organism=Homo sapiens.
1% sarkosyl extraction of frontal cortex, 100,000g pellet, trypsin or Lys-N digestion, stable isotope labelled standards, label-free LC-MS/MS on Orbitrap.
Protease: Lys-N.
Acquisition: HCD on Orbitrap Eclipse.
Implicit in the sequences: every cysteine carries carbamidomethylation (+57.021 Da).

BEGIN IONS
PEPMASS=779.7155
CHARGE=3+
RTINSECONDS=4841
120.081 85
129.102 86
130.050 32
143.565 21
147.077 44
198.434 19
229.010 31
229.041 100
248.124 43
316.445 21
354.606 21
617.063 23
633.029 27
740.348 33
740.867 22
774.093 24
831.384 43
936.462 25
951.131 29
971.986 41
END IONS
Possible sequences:
  KKGDTFSCMVGHEALPLAFTQ, very likely, 90%
Molecular formula: C103H161N27O31S2
Calculated mass: 2336.1293 Da
Matched intensity: 46%
Bonds covered: 5 of 20
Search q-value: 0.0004
From protein: Immunoglobulin heavy constant alpha 1 (IGHA1, P01876)
Position in protein: 306-326
Order not shown by the fragments: G3-L17
Annotated peaks: 120.08 imm. F, 129.10 b2++, 130.05 y1-NH3, 147.08 y1, 248.12 y2, 936.46 b17++, 971.99 b18++